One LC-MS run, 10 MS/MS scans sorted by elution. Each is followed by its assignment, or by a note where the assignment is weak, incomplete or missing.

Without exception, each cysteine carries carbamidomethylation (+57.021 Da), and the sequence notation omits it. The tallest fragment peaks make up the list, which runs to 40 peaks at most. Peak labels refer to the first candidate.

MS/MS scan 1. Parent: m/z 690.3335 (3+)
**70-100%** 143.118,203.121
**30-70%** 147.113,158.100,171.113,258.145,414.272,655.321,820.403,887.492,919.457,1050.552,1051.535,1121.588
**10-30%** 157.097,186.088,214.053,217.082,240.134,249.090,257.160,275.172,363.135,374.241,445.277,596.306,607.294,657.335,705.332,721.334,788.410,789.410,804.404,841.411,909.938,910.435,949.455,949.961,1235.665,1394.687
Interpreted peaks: 147.113 y(1)+ | 414.272 y(4)+ | 887.492 y(8)+ | 1050.552 y(9)+ | 1121.588 y(10)+ | 1394.687 y(12)+ | 841.411 y(15)++ | 949.455 y(17)++ | 171.113 b(2)+ | 143.118 a(2)+ | 949.961 y(17)++ M+1
Match: AVTDSEACIAYSEEKPGIK selected as M+1
Chance of being right: 90%
Formula: C88H142N22O33S
Monoisotopic mass: 2066.9830 Da
Intensity explained: 35%
Cleavages seen: 8 of 18

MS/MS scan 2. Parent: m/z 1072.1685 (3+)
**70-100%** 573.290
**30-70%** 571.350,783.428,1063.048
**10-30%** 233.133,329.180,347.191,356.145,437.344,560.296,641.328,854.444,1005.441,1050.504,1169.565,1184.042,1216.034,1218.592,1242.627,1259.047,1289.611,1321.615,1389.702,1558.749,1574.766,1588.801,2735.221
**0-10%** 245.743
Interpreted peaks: 347.191 y(3)+ | 573.290 y(5)+ | 783.428 y(7)+ | 560.296 y(11)++ | 1389.702 y(14)+ | 1588.801 y(16)+ | 1218.592 y(23)++ | 1005.441 b(8)+ | 329.180 y(3)-H2O+ | 233.133 a(2)+ | 356.145 internal PEE
Match: M(ox)IYSHEVEQMCTVAQGVNHGAAPIPEEAK selected as M+2
Chance of being right: 65%
Lower-ranked matches: MIYSH(ox)EVEQMCTVAQGVNHGAAPIPEEAK selected as M+2 [15%]; something else [20%]

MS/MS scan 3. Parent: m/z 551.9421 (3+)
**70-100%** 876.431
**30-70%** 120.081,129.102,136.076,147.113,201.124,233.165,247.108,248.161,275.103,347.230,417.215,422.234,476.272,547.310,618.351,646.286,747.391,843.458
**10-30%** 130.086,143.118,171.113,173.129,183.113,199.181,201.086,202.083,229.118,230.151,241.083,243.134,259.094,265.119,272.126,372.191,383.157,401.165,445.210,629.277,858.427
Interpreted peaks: 147.113 y(1)+ | 248.161 y(2)+ | 347.230 y(3)+ | 476.272 y(4)+ | 547.310 y(5)+ | 618.351 y(6)+ | 747.391 y(7)+ | 876.431 y(8)+ | 129.102 y(1)-H2O+ | 130.086 y(1)-NH3+ | 230.151 y(2)-H2O+ | 858.427 y(8)-H2O+ | 275.103 b(2)-H2O+ | 445.210 b(4)-H2O+ | 646.286 b(6)-H2O+ | 265.119 a(2)+ | 143.118 internal GI-CO | 171.113 internal GI | 173.129 internal SI-CO | 183.113 internal SI-H2O | 201.086 internal EA | 201.124 internal SI | 202.083 internal NS | 229.118 internal EV | 241.083 internal EE-H2O | 243.134 internal IE | 259.094 internal EE | 272.126 internal EAA | 372.191 internal GINS | 401.165 internal EEAA | 136.076 Imm-Y
Match: EYGINSIEEAAEVTK selected as M+1
Chance of being right: 99%
Formula: C71H113N17O28
Monoisotopic mass: 1651.7941 Da
Intensity explained: 76%
Cleavages seen: 8 of 14

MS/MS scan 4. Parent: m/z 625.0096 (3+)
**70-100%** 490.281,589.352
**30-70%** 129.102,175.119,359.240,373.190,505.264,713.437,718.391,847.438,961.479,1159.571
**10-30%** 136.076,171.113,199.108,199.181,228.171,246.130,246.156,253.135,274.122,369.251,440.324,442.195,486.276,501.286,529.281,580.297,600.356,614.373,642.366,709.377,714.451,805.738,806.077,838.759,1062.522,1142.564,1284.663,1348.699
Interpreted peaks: 175.119 y(1)+ | 246.156 y(2)+ | 359.240 y(3)+ | 490.281 y(4)+ | 589.352 y(5)+ | 718.391 y(6)+ | 847.438 y(7)+ | 961.479 y(8)+ | 1062.522 y(9)+ | 1159.571 y(10)+ | 580.297 y(10)++ | 228.171 b(2)+ | 440.324 b(4)+ | 600.356 b(5)+ | 713.437 b(6)+ | 1142.564 y(10)-NH3+ | 171.113 internal PT-CO | 199.108 internal PT | 274.122 internal LC | 373.190 internal VLC | 442.195 internal PTNE | 486.276 internal VLCI | 501.286 internal KVLC
Match: VKVLCIPTNEEVMIAR selected as M+1
Chance of being right: 98%
Formula: C81H142N22O24S2
Monoisotopic mass: 1871.0009 Da
Intensity explained: 67%
Cleavages seen: 13 of 15

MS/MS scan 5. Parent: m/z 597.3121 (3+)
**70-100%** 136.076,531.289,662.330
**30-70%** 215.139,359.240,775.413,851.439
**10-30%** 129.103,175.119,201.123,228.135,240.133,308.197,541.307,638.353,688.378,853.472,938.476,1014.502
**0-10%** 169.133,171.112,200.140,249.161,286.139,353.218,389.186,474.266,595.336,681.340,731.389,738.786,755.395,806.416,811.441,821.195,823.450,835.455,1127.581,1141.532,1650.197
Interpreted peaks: 175.119 y(1)+ | 359.240 y(3)+ | 474.266 y(4)+ | 531.289 y(5)+ | 662.330 y(6)+ | 775.413 y(7)+ | 938.476 y(8)+ | 541.307 b(6)+ | 688.378 b(7)+ | 851.439 b(8)+ | 1014.502 b(9)+ | 1127.581 b(10)+ | 823.450 a(8)+ | 171.112 internal VA | 228.135 internal VAG | 286.139 internal GDI | 136.076 Imm-Y
Match: KVAGQGFYYLMGDIAR selected as M+1
Chance of being right: 99%
Formula: C82H125N21O22S
Monoisotopic mass: 1787.9029 Da
Intensity explained: 69%
Cleavages seen: 9 of 15

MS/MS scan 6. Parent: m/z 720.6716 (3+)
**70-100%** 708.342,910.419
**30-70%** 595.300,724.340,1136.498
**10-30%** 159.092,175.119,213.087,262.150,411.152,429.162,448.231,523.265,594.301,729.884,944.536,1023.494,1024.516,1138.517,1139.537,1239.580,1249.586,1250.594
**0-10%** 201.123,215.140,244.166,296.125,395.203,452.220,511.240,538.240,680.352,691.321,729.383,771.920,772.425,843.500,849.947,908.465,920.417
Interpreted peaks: 175.119 y(1)+ | 262.150 y(2)+ | 448.231 y(3)+ | 595.300 y(4)+ | 724.340 y(5)+ | 910.419 y(6)+ | 1023.494 y(7)+ | 1138.517 y(8)+ | 1239.580 y(9)+ | 395.203 b(4)+ | 452.220 b(5)+ | 523.265 b(6)+ | 594.301 b(7)+ | 708.342 b(8)+ | 920.417 b(10)+ | 511.240 b(11)++ | 1136.498 b(12)+ | 1249.586 b(13)+ | 691.321 b(8)-NH3+ | 213.087 internal PD | 429.162 internal PDTD | 159.092 Imm-W | 1250.594 b(13)+ M+1
Match: AVSHGAANPDTDIWEFWSR selected as M+1
Chance of being right: 99%
Formula: C97H135N27O30
Monoisotopic mass: 2157.9868 Da
Intensity explained: 80%
Cleavages seen: 14 of 18

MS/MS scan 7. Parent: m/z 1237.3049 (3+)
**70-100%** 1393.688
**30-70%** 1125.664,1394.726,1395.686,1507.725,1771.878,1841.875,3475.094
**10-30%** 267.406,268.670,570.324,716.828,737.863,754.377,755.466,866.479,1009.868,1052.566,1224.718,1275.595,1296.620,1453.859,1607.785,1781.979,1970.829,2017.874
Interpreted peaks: 866.479 y(7)+ | 1052.566 y(9)+ | 1296.620 y(11)+ | 1393.688 y(12)+ | 1507.725 y(13)+ | 754.377 y(13)++ | 755.466 b(7)+ | 1125.664 b(11)+ | 1224.718 b(12)+
Match: IVSIVKDGDVVVLDGATGEAYVNPEDSVLEDYKAK selected as M+2
Chance of being right: 50%
Lower-ranked matches: IVSIVKDGDVVVLDGATGEAYVN(deam)PEDSVLEDYKAK selected as M+1 [10%]; something else [40%]

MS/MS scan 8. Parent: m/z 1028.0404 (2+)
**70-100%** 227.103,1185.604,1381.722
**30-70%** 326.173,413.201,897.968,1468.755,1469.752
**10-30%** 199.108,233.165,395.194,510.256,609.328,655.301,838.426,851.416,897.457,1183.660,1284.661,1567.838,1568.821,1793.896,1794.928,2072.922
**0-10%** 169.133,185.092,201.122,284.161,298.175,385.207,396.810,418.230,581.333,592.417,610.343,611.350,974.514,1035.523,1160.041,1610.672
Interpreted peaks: 418.230 y(4)+ | 1185.604 y(11)+ | 1284.661 y(12)+ | 1381.722 y(13)+ | 1468.755 y(14)+ | 1567.838 y(15)+ | 1793.896 y(17)+ | 897.457 y(17)++ | 201.122 y(2)-NH3+ | 233.165 a(2)+ | 284.161 internal VSP | 326.173 internal PEV | 385.207 internal EAIA | 413.201 internal PEVS | 510.256 internal PEVSP | 609.328 internal PEVSPV | 1469.752 y(14)+ M+1
Match: FIPEVSPVPDEIEAIAEAK selected as M+1
Chance of being right: 90%
Formula: C94H148N20O31
Monoisotopic mass: 2053.0619 Da
Intensity explained: 59%
Cleavages seen: 7 of 18

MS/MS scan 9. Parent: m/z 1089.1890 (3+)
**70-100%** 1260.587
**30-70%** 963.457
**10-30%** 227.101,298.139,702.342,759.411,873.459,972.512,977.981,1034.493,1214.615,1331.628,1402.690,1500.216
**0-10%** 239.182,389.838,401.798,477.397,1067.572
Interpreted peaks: 963.457 y(9)+ | 1034.493 y(10)+ | 1260.587 y(12)+ | 1331.628 y(13)+ | 759.411 b(7)+ | 873.459 b(8)+ | 972.512 b(9)+ | 1402.690 b(13)+ | 227.101 internal PE | 298.139 internal APE
Match: AVAQEFLNVGCNVVVSDMAPEAPEFDTAAGR selected as M+1
Chance of being right: 90%
Formula: C140H218N38O48S2
Monoisotopic mass: 3263.5227 Da
Intensity explained: 76%
Cleavages seen: 8 of 30

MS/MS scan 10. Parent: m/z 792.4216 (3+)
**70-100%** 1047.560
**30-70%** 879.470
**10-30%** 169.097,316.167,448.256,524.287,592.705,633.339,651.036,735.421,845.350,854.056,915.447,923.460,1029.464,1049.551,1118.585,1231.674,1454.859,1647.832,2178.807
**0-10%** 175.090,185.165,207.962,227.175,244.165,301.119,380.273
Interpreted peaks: 244.165 y(2)+ | 448.256 y(4)+ | 633.339 y(6)+ | 879.470 y(8)+ | 1047.560 y(10)+ | 524.287 y(10)++ | 1118.585 y(11)+ | 1231.674 y(12)+ | 845.350 b(8)+ | 1029.464 b(10)+ | 175.090 a(2)+ | 169.097 internal AP | 227.175 internal IL | 316.167 internal PAF
Match: AMNEGNEVIAILAPAFVGQFGPK selected as M+2
Chance of being right: 90%
Formula: C108H169N27O31S
Monoisotopic mass: 2372.2199 Da
Intensity explained: 66%
Cleavages seen: 9 of 22

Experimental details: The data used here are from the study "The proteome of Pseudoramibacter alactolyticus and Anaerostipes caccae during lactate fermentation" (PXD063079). The study covers Anaerostipes caccae and Pseudoramibacter alactolyticus. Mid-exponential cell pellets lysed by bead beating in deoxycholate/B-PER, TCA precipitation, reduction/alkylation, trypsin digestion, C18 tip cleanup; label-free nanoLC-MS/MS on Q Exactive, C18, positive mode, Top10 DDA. Digestion enzyme: trypsin. Instrument used: Q Exactive. Fragmentation used: HCD.